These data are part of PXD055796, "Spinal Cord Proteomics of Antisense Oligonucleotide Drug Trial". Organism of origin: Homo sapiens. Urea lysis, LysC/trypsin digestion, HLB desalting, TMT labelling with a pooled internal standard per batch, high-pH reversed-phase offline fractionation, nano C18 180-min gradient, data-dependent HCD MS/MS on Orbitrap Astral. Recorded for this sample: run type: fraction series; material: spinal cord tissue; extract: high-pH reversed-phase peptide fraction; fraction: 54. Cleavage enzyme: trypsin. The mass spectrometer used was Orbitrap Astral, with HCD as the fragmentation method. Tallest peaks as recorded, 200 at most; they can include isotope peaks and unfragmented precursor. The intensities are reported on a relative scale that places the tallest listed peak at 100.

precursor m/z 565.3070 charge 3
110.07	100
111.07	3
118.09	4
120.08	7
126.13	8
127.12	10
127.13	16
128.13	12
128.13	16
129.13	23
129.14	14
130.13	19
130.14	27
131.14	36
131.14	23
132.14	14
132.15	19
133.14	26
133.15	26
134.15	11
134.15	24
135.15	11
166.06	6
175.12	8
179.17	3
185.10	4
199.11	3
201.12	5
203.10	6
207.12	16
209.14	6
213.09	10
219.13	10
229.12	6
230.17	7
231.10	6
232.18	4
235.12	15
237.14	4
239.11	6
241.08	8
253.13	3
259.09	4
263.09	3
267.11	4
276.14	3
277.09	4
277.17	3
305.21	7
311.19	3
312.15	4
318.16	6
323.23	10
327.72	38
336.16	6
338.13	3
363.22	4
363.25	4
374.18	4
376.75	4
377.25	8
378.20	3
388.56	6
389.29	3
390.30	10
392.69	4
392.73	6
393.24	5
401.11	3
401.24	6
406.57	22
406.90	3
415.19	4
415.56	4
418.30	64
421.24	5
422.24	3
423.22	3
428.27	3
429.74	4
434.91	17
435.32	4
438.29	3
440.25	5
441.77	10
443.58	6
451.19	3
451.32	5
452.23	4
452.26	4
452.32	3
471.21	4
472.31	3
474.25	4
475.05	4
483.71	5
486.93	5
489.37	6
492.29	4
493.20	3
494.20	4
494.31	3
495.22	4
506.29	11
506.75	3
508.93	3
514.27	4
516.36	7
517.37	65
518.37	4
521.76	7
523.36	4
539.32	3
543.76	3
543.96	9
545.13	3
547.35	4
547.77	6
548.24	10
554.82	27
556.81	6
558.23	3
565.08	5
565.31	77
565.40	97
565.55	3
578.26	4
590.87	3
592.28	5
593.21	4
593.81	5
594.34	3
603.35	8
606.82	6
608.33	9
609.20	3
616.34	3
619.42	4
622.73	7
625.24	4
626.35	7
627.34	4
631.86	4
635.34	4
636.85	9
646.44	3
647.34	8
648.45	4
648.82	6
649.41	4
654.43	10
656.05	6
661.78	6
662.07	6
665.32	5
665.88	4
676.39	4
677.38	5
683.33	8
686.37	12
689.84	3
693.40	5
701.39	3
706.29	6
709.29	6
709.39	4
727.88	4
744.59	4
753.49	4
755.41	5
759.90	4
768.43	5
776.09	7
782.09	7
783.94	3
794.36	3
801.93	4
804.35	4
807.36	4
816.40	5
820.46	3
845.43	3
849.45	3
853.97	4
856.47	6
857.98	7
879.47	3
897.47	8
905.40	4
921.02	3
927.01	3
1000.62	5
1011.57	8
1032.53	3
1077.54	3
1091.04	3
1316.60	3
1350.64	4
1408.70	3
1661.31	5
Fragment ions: 118.09 = y1, 219.13 = y2, 683.33 = y6, 471.21 = y8^2, 418.30 = b1, 517.37 = b2, 654.43 = b3, 327.72 = b3^2, 753.49 = b4, 377.25 = b4^2, 441.77 = b5^2, 1011.57 = b6, 506.29 = b6^2, 554.82 = b7^2, 201.12 = y2-H2O, 665.32 = y6-H2O, 794.36 = y7-H2O, 390.30 = a1, 489.37 = a2, 565.31 = p^3, 203.10 = internal TE-CO, 207.12 = internal PH-CO, 213.09 = internal TE-H2O, 229.12 = internal VE, 231.10 = internal TE, 235.12 = internal PH, 239.11 = internal HT, 241.08 = internal EE-H2O, 259.09 = internal EE, 318.16 = internal PHT-H2O, 336.16 = internal PHT, 493.20 = internal EEPH, 495.22 = internal HVEE, 110.07 = imm. H, 305.21 = intact tag, 126.13 = tag reporter, 127.12 = tag reporter, 127.13 = tag reporter, 128.13 = tag reporter, 128.13 = tag reporter, 129.13 = tag reporter, 129.14 = tag reporter, 130.13 = tag reporter, 130.14 = tag reporter, 131.14 = tag reporter, 131.14 = tag reporter, 132.14 = tag reporter, 132.15 = tag reporter, 133.14 = tag reporter, 133.15 = tag reporter, 134.15 = tag reporter, 134.15 = tag reporter, 135.15 = tag reporter, 518.37 = b2 13C
Sequence: (+304.21)-LVHVEEPHTETV
Match probability: 0.99
Modifications: a TMTpro tag on the N-terminus; Calculated monoisotopic mass: 1692.9007 Da; Mass error: -0.9 ppm; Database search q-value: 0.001; Order taken from the database: H8-E10